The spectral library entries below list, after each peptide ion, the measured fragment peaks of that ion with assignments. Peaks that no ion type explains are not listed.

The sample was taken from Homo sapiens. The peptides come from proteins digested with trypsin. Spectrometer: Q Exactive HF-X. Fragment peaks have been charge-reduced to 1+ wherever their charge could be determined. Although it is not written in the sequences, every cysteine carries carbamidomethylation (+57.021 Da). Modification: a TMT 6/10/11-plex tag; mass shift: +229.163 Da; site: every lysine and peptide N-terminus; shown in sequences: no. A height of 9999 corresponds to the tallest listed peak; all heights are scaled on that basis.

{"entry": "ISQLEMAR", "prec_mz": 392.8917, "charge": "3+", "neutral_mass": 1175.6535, "mz": [101.0711, 102.0551, 104.0530, 158.0928, 175.1194, 229.1302, 230.1709, 246.1567, 315.2603, 343.2551, 360.1717, 377.1974, 412.2768, 430.2874, 488.2301, 506.2404, 530.3513, 540.3361, 558.3466, 619.3248], "intensity": [1371, 2712, 1158, 3095, 9174, 3398, 9999, 3401, 3918, 7885, 1144, 8036, 4475, 8080, 3547, 7900, 3003, 1769, 7343, 1799], "ion": ["immonium Q", "immonium E", "immonium M", "y1-NH3", "y1", "y2-NH3", "intact tag", "y2", "a1", "b1", "y3-NH3", "y3", "b2-H2O", "b2", "y4-H2O", "y4", "a3", "b3-H2O", "b3", "y5"]}
Est. probability: 99%

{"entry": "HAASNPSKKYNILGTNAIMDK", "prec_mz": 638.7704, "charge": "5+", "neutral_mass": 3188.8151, "mz": [104.0531, 110.0715, 230.1710, 367.2303, 376.2768, 438.2674, 491.3042, 509.3045, 622.3467, 710.3807, 735.4274, 1772.0461, 1869.0677, 1886.0909, 1971.1807, 1999.1746, 2112.2600, 2169.2825, 2242.3352, 2252.3206, 2270.3311, 2356.3789, 2367.3623, 2384.3745, 2438.3918], "intensity": [1033, 702, 4445, 965, 4570, 485, 4504, 637, 7280, 790, 449, 520, 496, 4387, 1765, 3193, 2827, 2147, 1176, 1406, 2273, 1394, 1651, 9999, 554], "ion": ["immonium M", "immonium H", "intact tag", "b1", "y1", "b2", "y2", "b3", "y3", "b5", "y4", "b10", "b11-NH3", "b11", "a12", "b12", "b13", "b14", "a15", "b15-H2O", "b15", "a16", "b16-NH3", "b16", "b17-NH3"]}
Est. probability: 99%